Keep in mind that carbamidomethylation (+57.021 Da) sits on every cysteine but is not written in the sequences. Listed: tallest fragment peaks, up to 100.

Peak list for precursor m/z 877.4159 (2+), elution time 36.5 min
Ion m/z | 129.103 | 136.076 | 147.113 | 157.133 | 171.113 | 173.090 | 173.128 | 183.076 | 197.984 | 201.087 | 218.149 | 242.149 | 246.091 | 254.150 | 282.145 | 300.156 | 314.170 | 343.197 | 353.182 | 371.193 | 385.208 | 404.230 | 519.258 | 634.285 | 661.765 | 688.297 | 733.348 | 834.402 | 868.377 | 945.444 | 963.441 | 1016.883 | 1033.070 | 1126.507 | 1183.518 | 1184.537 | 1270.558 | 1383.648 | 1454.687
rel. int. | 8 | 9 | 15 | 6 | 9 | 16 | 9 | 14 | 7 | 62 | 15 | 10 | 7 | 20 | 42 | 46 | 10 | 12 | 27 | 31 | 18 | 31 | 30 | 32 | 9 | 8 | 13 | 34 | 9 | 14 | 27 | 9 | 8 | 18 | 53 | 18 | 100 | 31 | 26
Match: EAVALSGYETVDDWAK (99%)
Modifications: none; Theoretical neutral mass: 1752.8206 Da; Matched intensity: 84%; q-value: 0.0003; Precursor neutral mass: 1752.817 Da
Peaks accounted for:
mz,ion
129.10,y1-H2O
136.08,imm. Y
147.11,y1
171.11,internal-AV
173.09,a2
183.08,b2-H2O
201.09,b2
218.15,y2
242.15,internal-AVA
282.15,b3-H2O
300.16,b3
343.20,a4
353.18,b4-H2O
371.19,b4
404.23,y3
519.26,y4
634.29,y5
733.35,y6
834.40,y7
945.44,y8-H2O
963.44,y8
1126.51,y9
1183.52,y10
1270.56,y11
1383.65,y12
1454.69,y13

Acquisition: Digest: trypsin. Instrument used: Q Exactive HF. Fragmentation used: HCD.